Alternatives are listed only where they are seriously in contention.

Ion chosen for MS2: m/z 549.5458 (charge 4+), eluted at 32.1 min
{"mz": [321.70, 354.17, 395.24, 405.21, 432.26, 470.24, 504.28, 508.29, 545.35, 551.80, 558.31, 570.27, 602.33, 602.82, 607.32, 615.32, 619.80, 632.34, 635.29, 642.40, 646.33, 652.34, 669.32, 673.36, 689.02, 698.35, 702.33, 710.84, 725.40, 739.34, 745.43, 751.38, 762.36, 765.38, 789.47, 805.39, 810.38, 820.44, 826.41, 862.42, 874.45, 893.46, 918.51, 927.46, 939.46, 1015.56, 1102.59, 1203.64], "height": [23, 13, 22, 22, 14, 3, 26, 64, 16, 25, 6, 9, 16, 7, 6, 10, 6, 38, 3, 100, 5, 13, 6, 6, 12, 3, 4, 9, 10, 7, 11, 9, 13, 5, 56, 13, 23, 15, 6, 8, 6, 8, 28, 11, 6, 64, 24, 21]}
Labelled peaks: 432.26 = y3, 545.35 = y4, 642.40 = y5, 789.47 = y6, 395.24 = y6²⁺, 918.51 = y7, 1015.56 = y8, 508.29 = y8²⁺, 1102.59 = y9, 551.80 = y9²⁺, 1203.64 = y10, 602.33 = y10²⁺, 725.40 = y12²⁺, 893.46 = b7
Best hit: LQDFNKFVTSPEFPLKER
Estimated probability: 99%
PTMs: none
Chemical formula: C102H155N25O29
Residues whose order the peaks leave open: L1-K6, K16-R18

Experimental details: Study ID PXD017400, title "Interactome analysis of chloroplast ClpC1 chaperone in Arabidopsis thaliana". Species of origin: Arabidopsis thaliana. Sample conditions: material: rosette leaf, StrepTactin affinity eluate. Digestion of the proteins employed trypsin. Run on Q Exactive.